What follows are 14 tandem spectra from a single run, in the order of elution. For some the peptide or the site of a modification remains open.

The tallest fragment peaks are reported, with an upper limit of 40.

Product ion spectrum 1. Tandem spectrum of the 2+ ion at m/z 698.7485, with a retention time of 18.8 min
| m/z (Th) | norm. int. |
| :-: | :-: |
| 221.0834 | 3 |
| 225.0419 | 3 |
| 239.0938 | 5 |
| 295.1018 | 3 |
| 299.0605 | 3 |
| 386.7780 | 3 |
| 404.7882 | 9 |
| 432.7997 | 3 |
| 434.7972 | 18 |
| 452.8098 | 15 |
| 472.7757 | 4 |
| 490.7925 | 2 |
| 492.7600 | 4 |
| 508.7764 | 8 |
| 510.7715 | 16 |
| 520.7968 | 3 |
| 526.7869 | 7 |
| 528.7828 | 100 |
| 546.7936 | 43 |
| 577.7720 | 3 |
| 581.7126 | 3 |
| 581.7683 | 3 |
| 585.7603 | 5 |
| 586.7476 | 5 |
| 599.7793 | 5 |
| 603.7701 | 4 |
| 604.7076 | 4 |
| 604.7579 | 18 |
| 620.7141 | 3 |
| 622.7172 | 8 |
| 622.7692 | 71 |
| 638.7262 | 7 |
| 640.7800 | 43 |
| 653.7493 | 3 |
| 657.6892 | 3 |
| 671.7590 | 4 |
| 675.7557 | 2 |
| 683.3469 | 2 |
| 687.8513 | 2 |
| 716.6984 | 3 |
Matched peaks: -
Peptide candidates: unidentified

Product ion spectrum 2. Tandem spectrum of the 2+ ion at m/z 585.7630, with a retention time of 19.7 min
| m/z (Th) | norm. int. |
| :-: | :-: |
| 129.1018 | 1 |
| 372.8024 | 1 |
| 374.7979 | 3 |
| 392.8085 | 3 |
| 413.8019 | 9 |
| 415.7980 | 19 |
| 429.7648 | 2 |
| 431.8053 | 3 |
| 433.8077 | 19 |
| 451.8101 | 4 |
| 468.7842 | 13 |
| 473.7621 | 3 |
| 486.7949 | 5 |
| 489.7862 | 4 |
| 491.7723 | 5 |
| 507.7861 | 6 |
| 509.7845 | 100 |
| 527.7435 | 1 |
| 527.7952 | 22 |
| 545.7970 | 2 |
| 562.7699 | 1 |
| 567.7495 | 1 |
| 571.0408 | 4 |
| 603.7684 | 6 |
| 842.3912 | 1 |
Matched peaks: -
Peptide candidates: not identified

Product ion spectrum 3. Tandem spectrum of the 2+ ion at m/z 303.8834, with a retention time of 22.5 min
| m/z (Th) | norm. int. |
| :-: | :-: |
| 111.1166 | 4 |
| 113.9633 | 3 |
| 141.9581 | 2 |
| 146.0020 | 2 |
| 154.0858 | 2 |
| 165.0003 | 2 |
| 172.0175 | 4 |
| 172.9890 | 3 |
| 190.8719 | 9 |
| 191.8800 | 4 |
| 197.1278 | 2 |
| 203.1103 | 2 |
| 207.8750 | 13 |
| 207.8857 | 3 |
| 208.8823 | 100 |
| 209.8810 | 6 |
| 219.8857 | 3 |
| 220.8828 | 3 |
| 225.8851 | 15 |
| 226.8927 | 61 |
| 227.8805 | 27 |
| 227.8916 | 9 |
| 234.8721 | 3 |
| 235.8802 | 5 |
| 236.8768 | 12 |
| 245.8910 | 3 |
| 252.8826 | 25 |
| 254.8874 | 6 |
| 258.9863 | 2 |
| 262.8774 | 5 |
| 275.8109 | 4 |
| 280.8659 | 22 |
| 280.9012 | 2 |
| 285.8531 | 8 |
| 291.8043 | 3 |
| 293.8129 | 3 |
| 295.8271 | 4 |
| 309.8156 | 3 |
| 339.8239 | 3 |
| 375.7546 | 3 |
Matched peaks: -
Peptide candidates: unidentified

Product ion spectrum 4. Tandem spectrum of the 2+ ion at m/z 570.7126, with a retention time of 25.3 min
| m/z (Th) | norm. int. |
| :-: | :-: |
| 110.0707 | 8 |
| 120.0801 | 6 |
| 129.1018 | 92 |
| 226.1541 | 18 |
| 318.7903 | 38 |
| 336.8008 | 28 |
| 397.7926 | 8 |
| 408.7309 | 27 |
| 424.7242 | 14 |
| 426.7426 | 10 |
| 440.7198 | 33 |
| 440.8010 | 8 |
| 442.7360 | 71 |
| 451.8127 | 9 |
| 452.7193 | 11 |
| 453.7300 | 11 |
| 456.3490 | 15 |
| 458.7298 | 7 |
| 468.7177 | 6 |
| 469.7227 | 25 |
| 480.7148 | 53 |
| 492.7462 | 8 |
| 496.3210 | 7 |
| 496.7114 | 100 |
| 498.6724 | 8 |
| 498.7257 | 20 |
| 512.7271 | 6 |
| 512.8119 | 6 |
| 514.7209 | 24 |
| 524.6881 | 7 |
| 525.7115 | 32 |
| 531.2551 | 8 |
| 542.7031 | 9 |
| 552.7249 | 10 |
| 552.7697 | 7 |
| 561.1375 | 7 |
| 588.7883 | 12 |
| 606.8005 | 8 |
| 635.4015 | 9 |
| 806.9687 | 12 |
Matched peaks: -
Peptide candidates: unknown

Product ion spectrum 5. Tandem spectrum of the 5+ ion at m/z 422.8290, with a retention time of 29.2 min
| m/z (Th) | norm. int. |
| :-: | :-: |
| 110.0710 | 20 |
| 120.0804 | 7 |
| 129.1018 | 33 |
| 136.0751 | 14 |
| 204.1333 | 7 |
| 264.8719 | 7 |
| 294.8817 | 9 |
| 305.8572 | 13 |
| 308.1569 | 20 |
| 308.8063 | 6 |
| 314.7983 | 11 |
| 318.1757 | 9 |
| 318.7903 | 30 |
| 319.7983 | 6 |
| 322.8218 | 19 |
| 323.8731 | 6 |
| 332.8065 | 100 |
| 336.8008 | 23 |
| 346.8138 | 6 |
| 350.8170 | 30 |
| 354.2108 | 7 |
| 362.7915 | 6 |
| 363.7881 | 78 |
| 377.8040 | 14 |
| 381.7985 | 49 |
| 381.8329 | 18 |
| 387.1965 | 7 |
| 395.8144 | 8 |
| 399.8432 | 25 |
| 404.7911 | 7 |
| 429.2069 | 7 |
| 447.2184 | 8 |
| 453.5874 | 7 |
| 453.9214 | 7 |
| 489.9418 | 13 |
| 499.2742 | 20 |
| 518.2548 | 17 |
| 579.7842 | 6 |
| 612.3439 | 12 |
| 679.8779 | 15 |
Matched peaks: -
Peptide candidates: no confident match

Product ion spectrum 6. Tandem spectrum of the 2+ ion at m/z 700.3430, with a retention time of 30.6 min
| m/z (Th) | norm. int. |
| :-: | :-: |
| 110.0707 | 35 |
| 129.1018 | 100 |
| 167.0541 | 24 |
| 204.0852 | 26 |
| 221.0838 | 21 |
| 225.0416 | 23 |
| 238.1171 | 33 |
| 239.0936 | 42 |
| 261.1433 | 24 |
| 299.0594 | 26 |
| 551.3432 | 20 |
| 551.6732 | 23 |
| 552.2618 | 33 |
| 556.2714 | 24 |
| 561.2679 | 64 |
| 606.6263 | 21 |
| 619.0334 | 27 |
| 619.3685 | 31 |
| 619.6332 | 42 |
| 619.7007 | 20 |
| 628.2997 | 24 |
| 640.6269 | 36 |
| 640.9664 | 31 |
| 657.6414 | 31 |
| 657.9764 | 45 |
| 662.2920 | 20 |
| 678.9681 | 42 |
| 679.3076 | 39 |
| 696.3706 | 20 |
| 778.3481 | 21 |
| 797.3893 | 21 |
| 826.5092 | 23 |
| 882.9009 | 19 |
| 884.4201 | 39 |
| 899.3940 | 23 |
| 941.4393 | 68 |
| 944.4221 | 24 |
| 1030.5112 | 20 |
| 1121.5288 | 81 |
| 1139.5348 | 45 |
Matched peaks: 261.1433 y2 +IE, 797.3893 b10, 884.4201 b11 +S, 941.4393 b12 +G, 1139.5348 b14 +PT, 1121.5288 b14-H2O, 561.2679 b14-H2O²⁺
Peptide candidates:
1) GAQGPKGGSGSGPTIE - 90%

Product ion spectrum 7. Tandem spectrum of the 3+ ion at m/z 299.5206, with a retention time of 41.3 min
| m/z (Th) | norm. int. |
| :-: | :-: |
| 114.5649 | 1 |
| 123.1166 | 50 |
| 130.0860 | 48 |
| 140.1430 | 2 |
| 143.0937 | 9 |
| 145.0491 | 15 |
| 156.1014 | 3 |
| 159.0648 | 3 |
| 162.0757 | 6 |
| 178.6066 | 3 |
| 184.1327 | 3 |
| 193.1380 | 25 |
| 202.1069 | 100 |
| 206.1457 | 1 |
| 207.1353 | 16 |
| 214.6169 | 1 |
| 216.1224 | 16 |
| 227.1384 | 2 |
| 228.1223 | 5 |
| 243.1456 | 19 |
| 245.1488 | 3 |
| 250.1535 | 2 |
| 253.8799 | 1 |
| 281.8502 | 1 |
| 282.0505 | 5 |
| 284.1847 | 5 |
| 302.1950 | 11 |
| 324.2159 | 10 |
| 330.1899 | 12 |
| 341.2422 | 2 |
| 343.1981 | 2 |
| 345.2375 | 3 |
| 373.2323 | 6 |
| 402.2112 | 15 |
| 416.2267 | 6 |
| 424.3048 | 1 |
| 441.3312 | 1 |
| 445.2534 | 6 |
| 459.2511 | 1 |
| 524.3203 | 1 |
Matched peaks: -
Peptide candidates: unassigned

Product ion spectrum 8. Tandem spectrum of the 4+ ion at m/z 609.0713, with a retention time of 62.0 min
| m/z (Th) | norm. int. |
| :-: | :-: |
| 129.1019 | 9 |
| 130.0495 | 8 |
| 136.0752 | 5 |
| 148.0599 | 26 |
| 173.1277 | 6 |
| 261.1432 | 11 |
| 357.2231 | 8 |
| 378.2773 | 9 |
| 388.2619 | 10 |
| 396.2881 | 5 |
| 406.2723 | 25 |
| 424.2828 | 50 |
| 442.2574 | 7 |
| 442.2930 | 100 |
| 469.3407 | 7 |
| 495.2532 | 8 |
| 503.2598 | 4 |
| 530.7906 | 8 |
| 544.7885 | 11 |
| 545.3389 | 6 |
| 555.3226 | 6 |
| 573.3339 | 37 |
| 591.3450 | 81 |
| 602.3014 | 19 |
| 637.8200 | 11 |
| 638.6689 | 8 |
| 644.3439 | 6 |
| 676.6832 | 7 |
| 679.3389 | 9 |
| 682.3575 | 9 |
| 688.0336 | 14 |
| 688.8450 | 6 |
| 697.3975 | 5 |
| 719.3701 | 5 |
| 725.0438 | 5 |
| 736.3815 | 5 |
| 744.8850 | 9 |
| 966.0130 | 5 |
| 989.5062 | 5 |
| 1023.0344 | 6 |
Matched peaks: 148.0599 y1 +E, 261.1432 y2 +I, 357.2231 b3 +SLR, 697.3975 b6 +PKD, 989.5062 b8 +YE, 495.2532 b8²⁺, 544.7885 b9²⁺ +V, 602.3014 b10²⁺ +D, 637.8200 b11²⁺ +A, 744.8850 b13²⁺ +TL, 966.0130 b17²⁺, 644.3439 b17³⁺, 1023.0344 b18²⁺ +N, 682.3575 b18³⁺, 725.0438 b19³⁺ +Q, 130.0495 y1-H2O, 679.3389 b12-H2O²⁺, 173.1277 a2, 136.0752 Y immonium
Peptide candidates:
1) SLRPKDYEVDATLKSLNNQIE - 99%

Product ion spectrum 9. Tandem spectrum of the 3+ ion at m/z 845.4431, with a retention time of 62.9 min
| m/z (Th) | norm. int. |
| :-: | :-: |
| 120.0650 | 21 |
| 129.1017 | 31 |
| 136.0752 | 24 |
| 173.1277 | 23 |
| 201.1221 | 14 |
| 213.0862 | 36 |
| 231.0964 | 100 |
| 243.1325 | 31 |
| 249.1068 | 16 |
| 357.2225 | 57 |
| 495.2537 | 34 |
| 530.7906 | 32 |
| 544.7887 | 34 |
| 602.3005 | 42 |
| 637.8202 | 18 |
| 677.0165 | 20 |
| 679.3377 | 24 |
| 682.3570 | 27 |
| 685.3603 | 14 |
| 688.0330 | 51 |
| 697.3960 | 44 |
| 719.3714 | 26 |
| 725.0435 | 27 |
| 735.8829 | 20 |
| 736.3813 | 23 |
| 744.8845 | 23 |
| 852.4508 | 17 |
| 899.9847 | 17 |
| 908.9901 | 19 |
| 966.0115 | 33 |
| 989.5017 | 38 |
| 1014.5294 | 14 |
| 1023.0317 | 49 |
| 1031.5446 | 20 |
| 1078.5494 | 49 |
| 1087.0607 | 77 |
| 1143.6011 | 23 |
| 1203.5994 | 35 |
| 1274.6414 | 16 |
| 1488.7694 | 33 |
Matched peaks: 120.0650 y1 +T, 249.1068 y2 +E, 201.1221 b2 +SL, 357.2225 b3 +R, 697.3960 b6 +PKD, 989.5017 b8 +YE, 495.2537 b8²⁺, 544.7887 b9²⁺ +V, 1203.5994 b10 +D, 602.3005 b10²⁺, 1274.6414 b11 +A, 637.8202 b11²⁺, 1488.7694 b13 +TL, 744.8845 b13²⁺, 852.4508 b15²⁺ +KS, 908.9901 b16²⁺ +L, 966.0115 b17²⁺ +N, 1023.0317 b18²⁺ +N, 1087.0607 b19²⁺ +Q, 1143.6011 b20²⁺ +I, 231.0964 y2-H2O, 679.3377 b12-H2O²⁺, 735.8829 b13-H2O²⁺, 899.9847 b16-H2O²⁺, 1078.5494 b19-NH3²⁺, 173.1277 a2, 243.1325 int. IE, 136.0752 Y immonium, 736.3813 b13-H2O²⁺+i
Peptide candidates:
1) SLRPKDYEVDATLKSLNNQIET - 99%

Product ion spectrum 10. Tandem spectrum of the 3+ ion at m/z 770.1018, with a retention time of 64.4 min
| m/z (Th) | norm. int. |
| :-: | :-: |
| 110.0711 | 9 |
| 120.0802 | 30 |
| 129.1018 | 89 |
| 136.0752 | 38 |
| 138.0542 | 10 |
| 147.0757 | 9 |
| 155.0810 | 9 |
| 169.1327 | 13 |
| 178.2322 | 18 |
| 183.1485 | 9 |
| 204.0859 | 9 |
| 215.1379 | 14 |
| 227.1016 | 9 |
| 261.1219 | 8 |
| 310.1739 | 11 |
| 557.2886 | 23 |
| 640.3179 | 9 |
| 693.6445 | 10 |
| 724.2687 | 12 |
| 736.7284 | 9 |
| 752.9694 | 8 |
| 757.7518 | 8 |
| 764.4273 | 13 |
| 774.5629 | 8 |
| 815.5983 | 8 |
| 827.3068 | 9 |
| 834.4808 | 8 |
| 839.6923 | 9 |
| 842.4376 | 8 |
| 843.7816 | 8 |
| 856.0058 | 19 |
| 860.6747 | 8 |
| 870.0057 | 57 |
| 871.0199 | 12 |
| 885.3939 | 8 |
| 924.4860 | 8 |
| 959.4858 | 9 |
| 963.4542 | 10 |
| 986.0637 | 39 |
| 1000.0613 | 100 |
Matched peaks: -
Peptide candidates: unidentified

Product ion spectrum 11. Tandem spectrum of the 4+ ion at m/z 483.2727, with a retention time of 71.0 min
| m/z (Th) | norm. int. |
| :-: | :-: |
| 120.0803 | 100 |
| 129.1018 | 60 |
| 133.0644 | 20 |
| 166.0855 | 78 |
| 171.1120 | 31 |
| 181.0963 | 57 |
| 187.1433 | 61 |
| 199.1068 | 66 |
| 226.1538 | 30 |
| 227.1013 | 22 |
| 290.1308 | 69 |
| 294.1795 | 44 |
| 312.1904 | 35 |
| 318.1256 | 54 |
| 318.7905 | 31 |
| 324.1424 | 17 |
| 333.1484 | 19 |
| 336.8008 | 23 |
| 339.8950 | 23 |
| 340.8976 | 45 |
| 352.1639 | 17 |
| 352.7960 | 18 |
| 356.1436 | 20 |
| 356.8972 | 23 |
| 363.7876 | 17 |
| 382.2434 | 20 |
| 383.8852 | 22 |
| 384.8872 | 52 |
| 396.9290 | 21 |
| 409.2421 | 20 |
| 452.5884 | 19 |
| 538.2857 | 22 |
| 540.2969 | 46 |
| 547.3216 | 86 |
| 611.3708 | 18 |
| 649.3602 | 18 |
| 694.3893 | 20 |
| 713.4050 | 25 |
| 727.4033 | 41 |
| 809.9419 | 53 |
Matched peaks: 166.0855 y1 +F, 547.3216 y5, 694.3893 y6 +F, 809.9419 y14²⁺, 540.2969 y14³⁺, 199.1068 b2 +PT, 312.1904 b3 +I, 409.2421 b4 +P, 538.2857 b5 +E, 181.0963 b2-H2O, 294.1795 b3-H2O, 171.1120 a2, 226.1538 int. PK, 227.1013 int. PE, 356.1436 int. PEE, 382.2434 int. PKGV, 120.0803 F immonium
Peptide candidates:
1) PTIPEEEAKKLFPKGVF - 90%

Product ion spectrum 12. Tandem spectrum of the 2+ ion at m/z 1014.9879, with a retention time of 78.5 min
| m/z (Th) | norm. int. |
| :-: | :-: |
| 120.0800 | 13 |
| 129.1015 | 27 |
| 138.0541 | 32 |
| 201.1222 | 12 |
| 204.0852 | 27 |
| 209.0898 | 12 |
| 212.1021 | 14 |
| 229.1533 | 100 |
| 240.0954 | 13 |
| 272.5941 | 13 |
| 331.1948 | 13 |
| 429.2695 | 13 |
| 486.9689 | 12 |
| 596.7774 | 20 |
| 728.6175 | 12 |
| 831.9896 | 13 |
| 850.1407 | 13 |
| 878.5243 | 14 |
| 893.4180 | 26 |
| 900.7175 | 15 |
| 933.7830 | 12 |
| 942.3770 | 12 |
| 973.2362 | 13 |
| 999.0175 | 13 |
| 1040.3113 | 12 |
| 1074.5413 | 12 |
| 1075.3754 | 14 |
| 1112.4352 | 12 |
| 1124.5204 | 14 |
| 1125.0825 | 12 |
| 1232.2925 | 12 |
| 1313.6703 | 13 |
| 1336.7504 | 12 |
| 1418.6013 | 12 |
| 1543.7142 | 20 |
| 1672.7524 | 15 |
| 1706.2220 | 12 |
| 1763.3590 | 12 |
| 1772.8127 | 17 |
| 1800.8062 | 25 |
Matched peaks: 229.1533 y2 +PL, 893.4180 b7, 1543.7142 b13, 1800.8062 b15 +QE, 1124.5204 b9-NH3, 1772.8127 a15, 120.0800 F immonium
Peptide candidates:
1) FRQFQADFTSLSDQEPL - 60%

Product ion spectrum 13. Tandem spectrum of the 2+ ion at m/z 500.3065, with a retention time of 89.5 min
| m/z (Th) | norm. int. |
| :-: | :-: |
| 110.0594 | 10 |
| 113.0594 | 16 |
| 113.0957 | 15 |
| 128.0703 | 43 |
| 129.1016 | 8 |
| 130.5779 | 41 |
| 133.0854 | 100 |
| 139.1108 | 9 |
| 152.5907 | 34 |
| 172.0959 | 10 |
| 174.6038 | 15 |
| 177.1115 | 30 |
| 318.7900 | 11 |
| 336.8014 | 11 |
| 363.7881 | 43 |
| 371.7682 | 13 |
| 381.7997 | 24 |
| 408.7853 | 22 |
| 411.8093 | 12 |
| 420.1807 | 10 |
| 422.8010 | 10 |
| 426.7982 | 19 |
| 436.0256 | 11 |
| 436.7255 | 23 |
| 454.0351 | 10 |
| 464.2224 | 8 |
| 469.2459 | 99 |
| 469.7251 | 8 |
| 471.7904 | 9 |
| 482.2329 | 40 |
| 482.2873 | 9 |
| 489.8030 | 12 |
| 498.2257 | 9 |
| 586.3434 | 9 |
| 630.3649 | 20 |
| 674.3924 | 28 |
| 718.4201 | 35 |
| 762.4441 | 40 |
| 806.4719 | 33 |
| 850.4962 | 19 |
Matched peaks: -
Peptide candidates: unassigned

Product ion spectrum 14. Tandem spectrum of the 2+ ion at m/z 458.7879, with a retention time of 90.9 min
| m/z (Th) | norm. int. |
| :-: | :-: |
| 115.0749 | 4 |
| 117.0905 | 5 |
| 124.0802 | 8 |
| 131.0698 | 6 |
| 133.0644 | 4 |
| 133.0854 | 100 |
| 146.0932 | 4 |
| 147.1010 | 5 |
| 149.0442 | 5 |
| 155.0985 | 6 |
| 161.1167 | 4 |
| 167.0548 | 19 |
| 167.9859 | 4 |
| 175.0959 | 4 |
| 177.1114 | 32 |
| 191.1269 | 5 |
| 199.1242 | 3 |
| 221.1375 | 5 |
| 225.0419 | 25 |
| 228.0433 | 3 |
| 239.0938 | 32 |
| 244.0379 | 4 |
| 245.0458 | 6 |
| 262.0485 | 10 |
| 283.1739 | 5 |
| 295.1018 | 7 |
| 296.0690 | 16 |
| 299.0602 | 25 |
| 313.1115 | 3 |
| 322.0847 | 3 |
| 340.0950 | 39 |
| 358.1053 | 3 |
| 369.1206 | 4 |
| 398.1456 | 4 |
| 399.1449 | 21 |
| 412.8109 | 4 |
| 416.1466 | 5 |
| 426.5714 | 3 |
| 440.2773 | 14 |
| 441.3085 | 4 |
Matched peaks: -
Peptide candidates: no peptide assigned

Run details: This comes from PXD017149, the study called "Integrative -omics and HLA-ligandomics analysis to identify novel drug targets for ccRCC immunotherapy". The sample was sourced from Homo sapiens. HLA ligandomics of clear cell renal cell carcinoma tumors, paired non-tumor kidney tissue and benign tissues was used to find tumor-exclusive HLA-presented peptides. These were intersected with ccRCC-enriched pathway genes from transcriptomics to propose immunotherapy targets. Sample details: material: tumor tissue; clinical group: clear cell renal cell carcinoma; extract: HLA class II peptides (Tü39 and L243 immunoprecipitation). The spectra come from peptides that were not subjected to protease digestion. MS instrument: LTQ Orbitrap | fragmentation: HCD.